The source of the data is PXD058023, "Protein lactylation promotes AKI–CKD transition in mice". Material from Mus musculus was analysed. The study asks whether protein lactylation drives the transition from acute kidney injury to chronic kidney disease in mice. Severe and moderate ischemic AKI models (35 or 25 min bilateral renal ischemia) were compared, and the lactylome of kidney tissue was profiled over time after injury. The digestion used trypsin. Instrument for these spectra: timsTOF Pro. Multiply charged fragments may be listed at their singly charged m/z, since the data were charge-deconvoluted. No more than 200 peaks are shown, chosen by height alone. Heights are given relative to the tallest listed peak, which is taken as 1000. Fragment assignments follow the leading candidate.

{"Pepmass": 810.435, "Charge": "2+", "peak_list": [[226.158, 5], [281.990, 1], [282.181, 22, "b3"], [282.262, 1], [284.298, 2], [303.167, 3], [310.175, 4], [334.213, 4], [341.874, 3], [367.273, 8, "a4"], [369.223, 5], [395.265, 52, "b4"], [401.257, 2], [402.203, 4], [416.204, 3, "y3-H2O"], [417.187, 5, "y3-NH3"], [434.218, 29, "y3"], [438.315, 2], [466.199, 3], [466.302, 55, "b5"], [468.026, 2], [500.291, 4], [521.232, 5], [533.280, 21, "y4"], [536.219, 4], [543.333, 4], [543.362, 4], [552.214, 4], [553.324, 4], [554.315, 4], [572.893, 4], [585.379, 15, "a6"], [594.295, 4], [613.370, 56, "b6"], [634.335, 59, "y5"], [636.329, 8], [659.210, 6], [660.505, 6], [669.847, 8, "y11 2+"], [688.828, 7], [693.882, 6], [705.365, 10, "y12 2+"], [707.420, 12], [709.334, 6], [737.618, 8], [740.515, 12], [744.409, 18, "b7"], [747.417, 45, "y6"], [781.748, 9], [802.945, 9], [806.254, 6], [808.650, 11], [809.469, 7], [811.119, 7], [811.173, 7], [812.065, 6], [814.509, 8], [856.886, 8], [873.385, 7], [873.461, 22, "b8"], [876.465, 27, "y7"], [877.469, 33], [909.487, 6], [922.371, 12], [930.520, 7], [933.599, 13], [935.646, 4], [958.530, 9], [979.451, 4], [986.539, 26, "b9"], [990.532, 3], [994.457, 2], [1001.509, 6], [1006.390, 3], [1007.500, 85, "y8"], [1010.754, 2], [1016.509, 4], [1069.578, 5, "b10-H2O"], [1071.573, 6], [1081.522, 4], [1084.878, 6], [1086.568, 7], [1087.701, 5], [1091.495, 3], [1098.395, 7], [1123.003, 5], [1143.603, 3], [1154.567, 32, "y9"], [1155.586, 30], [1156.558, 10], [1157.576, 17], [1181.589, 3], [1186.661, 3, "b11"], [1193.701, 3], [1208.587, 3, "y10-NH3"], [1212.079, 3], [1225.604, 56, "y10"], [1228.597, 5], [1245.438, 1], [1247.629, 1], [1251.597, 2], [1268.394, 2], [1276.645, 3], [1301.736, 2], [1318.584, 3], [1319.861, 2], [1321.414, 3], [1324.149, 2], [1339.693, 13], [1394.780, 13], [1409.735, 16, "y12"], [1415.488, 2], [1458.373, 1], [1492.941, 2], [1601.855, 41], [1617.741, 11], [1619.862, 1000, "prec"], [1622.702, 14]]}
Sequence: PLALAFMELTVMQR
Posterior probability: 99%
PTMs: none
Elemental formula: C73H122N18O19S2
Share of listed intensity explained: 74%
Backbone bonds with an ion: 10 of 13
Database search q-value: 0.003
Protein: Peroxisomal acyl-coenzyme A oxidase 3 (Acox3, Q9EPL9)
Protein positions: 557-570
Protein's organism: Mus musculus
Observed mass: 1618.855 Da